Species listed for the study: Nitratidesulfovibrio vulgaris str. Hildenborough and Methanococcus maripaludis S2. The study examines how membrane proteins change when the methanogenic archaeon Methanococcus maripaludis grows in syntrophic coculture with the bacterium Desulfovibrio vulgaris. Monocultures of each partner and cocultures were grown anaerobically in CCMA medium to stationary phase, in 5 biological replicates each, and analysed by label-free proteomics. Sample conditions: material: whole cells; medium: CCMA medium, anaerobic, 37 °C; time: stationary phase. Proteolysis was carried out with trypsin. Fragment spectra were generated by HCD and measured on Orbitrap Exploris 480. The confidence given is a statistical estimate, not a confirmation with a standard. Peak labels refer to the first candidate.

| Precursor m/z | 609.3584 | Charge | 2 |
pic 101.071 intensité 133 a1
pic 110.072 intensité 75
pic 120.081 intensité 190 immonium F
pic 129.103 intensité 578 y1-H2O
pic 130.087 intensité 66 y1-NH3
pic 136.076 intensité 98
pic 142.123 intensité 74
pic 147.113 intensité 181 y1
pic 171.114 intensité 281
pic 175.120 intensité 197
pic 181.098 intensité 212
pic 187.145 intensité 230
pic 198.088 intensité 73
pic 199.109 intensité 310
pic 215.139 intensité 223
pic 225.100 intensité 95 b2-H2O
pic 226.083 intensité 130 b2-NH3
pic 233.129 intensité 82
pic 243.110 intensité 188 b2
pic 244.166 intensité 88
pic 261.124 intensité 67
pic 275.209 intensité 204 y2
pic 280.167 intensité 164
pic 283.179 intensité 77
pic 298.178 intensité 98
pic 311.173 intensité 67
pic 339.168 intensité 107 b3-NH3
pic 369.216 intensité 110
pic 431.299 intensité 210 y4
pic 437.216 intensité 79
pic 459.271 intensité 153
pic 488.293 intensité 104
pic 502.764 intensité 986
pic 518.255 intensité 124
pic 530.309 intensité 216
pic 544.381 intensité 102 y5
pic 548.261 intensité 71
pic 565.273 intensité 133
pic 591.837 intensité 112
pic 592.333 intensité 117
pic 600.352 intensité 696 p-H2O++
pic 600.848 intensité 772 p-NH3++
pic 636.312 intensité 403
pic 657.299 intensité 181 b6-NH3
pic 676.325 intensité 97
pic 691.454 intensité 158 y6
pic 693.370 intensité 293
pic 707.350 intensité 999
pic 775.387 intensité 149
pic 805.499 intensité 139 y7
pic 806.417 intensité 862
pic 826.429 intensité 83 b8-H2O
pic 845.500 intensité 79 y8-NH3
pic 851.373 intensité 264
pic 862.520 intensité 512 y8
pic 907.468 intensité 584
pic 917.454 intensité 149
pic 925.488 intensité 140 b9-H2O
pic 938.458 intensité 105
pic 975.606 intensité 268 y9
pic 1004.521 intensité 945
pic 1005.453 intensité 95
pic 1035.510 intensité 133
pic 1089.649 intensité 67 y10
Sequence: QNLGNFLGVKK
Certainty: secure
Other contenders: none
Monoisotopic mass: 1216.6928 Da
Mass error: +7.7 ppm
Backbone bonds with an ion: 9 of 10
Protein match: Lon protease (lon, Q72CE6)
Taxon: Nitratidesulfovibrio vulgaris
Observed mass: 1216.702 Da
Residues the ladder does not order: G8-V9
Apparently also in the isolation window: ALPYVQNMQR (2+), giving y1 175.120, y4 548.261, y5 676.325, y6 775.387, b8 917.454, y7 938.458, y8 1035.510